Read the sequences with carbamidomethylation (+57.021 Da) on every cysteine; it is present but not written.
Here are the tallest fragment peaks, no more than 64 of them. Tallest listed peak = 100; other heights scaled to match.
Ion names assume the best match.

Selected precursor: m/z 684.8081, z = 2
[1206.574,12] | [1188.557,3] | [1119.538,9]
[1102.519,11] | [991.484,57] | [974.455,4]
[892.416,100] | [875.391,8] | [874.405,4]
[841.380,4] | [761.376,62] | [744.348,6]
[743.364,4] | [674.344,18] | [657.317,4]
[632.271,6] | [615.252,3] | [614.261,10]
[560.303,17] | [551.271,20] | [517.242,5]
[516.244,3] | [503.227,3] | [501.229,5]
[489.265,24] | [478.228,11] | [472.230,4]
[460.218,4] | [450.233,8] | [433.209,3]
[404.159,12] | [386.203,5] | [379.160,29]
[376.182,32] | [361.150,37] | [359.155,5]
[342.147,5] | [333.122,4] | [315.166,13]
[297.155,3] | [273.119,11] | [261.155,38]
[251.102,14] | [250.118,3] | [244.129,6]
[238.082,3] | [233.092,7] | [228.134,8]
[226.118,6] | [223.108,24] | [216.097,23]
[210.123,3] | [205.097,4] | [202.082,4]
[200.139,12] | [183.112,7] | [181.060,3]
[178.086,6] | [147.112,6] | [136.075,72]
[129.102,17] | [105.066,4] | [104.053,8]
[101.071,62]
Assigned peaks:
Imm-Q	101.071
Imm-M	104.053
y_1-H2O	129.102
Imm-Y	136.075
y_1	147.112
a_2	223.108
b_2-H2O	233.092
y_2-NH3	244.129
b_2	251.102
y_2	261.155
SQV-H2O internal	297.155
SQV internal	315.166
y_3-NH3	359.155
b_3-H2O	361.150
y_3	376.182
b_3	379.160
a_4	450.233
b_4-H2O	460.218
b_4	478.228
y_4	489.265
y_5	560.303
y_6	657.317
y_7	744.348
Matches:
* YSQVM[Oxidation]SN[Ammonia-loss]ALDNK (0.45)
Measured neutral mass: 1367.602 Da

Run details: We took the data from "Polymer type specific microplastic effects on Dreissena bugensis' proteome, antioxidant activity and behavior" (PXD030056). Source organism: Dreissena rostriformis bugensis. Digestive gland lysed in urea/thiourea/CHAPS buffer, sonicated, reduced, alkylated and trypsin-digested in solution; nano-LC on PepMap C18 (50 cm) with 170 min gradient; Q Exactive HF-X data-dependent acquisition, top 15. Proteins were proteolysed with trypsin. Instrument for these spectra: Q Exactive HF-X.